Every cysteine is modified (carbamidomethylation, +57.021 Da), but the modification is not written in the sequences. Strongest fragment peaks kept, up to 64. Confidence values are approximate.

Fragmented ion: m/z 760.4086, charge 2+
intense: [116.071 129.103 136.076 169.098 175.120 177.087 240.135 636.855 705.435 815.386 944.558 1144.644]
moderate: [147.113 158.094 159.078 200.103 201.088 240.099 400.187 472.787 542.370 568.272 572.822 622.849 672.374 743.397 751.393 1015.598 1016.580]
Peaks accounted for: 177.087: y2 +SA; 815.386: y9; 542.370: b5; 705.435: b6 +Y; 944.558: b9 +PAA; 472.787: b9^2; 1015.598: b10 +A; 1144.644: b11 +E; 572.822: b11^2; 636.855: b12^2 +Q; 672.374: b13^2 +A; 159.078: y2-H2O; 169.098: internal PA; 200.103: internal QA; 201.088: internal AE; 240.135: internal PAA; 400.187: internal AAEQ; 568.272: internal PAAAEQ; 136.076: Imm-Y
Suggested sequence: KKVSVYPAAAEQASA, 0.99
Precursor mass error: -1.0 ppm
Matched intensity: 67%
Organism: Myxococcus xanthus
Precursor neutral mass: 1518.803 Da
Order taken from the database: K1-V5, P7-A9, S14-A15

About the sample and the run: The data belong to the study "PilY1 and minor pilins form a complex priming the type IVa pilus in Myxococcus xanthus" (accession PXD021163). Taxonomy: Myxococcus xanthus DK 1622. Conditions of this sample: strain: DK1622 derivative. Digest: trypsin. Data were collected on Q Exactive.